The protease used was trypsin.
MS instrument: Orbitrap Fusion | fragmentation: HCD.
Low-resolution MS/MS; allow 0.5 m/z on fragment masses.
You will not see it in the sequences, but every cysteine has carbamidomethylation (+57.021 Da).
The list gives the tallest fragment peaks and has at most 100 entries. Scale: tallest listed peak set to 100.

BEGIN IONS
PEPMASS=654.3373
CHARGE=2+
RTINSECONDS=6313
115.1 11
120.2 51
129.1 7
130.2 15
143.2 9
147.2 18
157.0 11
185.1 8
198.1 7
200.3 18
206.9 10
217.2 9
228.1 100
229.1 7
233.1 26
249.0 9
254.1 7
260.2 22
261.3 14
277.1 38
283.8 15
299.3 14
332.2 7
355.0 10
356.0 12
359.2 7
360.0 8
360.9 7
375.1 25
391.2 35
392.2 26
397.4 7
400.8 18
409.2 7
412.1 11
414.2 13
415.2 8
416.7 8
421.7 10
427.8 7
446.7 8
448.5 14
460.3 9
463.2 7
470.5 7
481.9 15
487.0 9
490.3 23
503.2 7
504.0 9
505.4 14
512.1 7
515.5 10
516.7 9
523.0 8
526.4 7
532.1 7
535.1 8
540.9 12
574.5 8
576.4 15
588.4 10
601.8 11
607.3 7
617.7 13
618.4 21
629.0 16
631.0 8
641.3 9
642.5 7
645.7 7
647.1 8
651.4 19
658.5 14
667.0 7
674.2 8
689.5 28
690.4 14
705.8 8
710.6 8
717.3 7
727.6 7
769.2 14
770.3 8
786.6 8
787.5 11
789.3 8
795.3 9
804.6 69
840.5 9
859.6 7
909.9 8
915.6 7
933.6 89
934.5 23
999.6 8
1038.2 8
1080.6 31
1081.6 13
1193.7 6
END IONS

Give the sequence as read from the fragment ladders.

The precursor at m/z 654.3373, charge 2+, has a neutral mass of 1306.660 Da.

y series, read from the C-terminus, starting from water plus a proton (19.018):
y1 147.2: +128.2 = K/Q
y2 260.2: +113.0 = L/I
y3 391.2: +131.0 = M
y4 490.3: +99.1 = V
y5 618.4: +128.1 = K/Q
y6 689.5: +71.1 = A
y7 804.6: +115.1 = D
y8 933.6: +129.0 = E
y9 1080.6: +147.0 = F
y10 1193.7: +113.1 = L/I
Subtract the last y ion from the whole peptide (MH+): 114.0 = tentatively N, or G + G

b series, read from the N-terminus, beginning at a proton (1.007):
b ion 115.1: +114.1 = tentatively N, or G + G
b ion 228.1: +113.0 = L/I
b ion 375.1: +147.0 = F

Combined: (114.1 Da)LFEDA(K/Q)VML(K/Q). These steps give only the mass of each gap. Leu and Ile weigh the same, so both are written L.

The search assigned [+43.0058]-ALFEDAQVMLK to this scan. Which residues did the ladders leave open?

[+43.0058]-A accounts for the 114.1 gap (calc. 114.043).
Calculated mass 1306.659 Da; observed 1306.660 Da.

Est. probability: 90%
Annotated peaks: 115.1 -> b1, 120.2 -> immonium F, 129.1 -> y1-H2O, 147.2 -> y1, 228.1 -> b2, 260.2 -> y2, 375.1 -> b3, 391.2 -> y3, 490.3 -> y4, 540.9 -> y9(2+), 618.4 -> y5, 689.5 -> y6, 804.6 -> y7, 915.6 -> y8-H2O, 933.6 -> y8, 934.5 -> y8 M+1, 1080.6 -> y9, 1081.6 -> y9 M+1, 1193.7 -> y10